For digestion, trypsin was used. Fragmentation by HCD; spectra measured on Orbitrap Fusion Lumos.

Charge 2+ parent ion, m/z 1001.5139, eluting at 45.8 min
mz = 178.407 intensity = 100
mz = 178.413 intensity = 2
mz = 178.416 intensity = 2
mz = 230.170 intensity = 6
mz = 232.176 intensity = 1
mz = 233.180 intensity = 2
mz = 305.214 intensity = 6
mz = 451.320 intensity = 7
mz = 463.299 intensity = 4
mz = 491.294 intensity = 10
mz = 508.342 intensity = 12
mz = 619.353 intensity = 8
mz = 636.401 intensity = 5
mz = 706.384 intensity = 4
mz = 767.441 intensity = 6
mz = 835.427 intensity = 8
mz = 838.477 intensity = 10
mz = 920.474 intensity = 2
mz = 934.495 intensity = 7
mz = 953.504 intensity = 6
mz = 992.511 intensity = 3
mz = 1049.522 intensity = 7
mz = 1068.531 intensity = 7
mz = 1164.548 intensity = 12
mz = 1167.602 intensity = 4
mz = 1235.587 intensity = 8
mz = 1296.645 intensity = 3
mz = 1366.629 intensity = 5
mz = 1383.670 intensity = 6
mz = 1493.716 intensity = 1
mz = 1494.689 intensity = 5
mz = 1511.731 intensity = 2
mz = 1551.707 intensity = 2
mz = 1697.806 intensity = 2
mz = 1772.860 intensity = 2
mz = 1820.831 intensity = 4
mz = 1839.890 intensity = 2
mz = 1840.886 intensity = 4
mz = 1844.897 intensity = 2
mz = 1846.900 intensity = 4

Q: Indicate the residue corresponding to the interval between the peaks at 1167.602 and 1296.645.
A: Subtraction gives 129.043, which matches the residue mass of glutamate (E) (129.043).

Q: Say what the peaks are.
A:
tag ion	305.214
y1	451.320
a1	463.299
b1	491.294
y2	508.342
b2	619.353
y3	636.401
b3	706.384
y4	767.441
b4	835.427
y5	838.477
b5	934.495
y6	953.504
precursor-H2O++	992.511
b6	1049.522
y7	1068.531
b7	1164.548
y8	1167.602
b8	1235.587
y9	1296.645
b9	1366.629
y10	1383.670
y11-H2O	1493.716
b10	1494.689
y11	1511.731
b11	1551.707

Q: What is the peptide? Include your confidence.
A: [TMTpro]-WQSEVDDAMQGK[TMTpro] 99%

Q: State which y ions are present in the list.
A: y1, y2, y3, y4, y5, y6, y7, y8, y9, y10 and y11.

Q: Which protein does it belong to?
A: Probable E3 ubiquitin-protein ligase HECTD4 (HECTD4, Q9Y4D8), residues 968 to 979.

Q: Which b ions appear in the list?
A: b1, b2, b3, b4, b5, b6, b7, b8, b9, b10 and b11.